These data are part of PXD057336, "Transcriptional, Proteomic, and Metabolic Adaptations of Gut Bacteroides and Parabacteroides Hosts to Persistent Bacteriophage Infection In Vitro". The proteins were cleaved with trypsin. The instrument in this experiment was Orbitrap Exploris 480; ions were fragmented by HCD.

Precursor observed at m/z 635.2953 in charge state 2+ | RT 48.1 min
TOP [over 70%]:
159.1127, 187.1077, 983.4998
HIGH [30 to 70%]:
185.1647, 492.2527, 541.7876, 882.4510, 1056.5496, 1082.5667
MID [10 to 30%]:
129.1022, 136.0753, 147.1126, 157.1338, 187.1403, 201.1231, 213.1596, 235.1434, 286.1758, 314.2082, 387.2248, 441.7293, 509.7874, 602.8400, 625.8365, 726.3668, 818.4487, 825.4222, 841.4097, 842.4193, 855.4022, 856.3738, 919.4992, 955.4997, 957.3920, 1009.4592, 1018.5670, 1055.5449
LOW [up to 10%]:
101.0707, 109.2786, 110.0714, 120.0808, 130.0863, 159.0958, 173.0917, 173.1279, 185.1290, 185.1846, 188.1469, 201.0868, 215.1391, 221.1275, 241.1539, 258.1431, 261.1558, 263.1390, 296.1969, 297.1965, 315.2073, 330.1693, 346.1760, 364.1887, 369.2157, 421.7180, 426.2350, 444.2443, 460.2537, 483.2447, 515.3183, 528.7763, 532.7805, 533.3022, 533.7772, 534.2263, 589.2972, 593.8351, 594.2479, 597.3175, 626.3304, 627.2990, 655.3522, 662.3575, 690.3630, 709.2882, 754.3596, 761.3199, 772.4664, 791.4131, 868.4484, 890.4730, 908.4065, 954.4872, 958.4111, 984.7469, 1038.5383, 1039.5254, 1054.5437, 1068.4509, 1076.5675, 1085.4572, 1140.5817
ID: ALQTFDTDC(+57.02)AK - high
PTMs: carbamidomethylation on C9
Elemental formula: C53H84N14O20S
Calculated mass: 1268.5707 Da
Precursor error: +4.2 ppm
Residues the ladder does not order: A1-L2, T4-F5, T7-A10
Identified fragments: 101.07 (immonium Q) | 120.08 (immonium F) | 129.10 (y1-H2O) | 130.09 (y1-NH3) | 147.11 (y1) | 157.13 (a2) | 185.13 (b2) | 201.12 (y2-NH3) | 534.23 (y9-H2O 2+) | 594.25 (y5) | 709.29 (y6) | 957.39 (y8) | 1068.45 (y9-NH3) | 1085.46 (y9)
Probably mixed in: SVVTGVEM(+15.99)FRK, charge 2, m/z 634.84; its peaks: 187.11 (b2) | 286.18 (b3) | 387.22 (b4) | 444.24 (b5) | 597.32 (y4) | 882.45 (y7) | 983.50 (y8) | 1082.57 (y9)